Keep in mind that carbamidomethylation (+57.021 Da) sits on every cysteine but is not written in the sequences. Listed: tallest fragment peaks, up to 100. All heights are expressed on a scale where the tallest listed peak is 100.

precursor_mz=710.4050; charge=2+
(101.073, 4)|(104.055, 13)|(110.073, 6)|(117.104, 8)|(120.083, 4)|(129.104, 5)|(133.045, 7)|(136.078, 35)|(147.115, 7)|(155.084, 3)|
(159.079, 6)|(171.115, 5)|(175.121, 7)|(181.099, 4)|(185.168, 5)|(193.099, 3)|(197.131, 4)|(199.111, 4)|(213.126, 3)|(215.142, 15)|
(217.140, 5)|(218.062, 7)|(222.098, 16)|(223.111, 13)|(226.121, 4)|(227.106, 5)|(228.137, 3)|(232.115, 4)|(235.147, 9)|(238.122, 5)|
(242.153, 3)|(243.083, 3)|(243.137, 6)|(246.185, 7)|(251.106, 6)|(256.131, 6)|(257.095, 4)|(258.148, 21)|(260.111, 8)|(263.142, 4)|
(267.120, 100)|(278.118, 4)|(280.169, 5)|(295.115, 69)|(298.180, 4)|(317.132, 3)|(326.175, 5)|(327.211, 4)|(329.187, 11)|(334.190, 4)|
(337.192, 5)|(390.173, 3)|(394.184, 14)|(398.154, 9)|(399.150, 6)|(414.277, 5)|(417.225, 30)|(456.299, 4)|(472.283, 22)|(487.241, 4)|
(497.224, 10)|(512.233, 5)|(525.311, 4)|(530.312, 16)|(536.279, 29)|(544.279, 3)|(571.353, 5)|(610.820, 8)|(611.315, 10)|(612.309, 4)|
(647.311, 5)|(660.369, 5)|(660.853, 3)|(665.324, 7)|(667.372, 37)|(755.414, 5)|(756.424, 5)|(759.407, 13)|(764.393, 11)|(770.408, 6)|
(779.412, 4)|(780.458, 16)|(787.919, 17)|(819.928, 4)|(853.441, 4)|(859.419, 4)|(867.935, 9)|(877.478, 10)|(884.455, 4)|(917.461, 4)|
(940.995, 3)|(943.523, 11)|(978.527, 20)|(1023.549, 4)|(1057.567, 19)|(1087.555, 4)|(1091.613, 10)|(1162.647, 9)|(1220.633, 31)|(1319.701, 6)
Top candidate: TGVALTLVEPYEK (high, 90%)
PTMs: none
Elemental formula: C65H106N14O21
Residues the ladder does not order: T1-G2, P10-E12
Peaks accounted for:
mz,ion
129.104,y1-H2O
136.078,immonium Y
147.115,y1
159.079,b2
258.148,b3
329.187,b4
525.311,b6-H2O
536.279,y4
647.311,y5-H2O
665.324,y5
764.393,y6
877.478,y7
978.527,y8
1091.613,y9
1162.647,y10

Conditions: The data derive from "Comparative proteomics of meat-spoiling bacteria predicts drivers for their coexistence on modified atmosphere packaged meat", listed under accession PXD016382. Sample details: material: bacterial cells; medium: meat simulation medium; time: exponential growth phase. The digesting enzyme was trypsin. Precursors were fragmented using HCD; instrument: Q Exactive HF-X.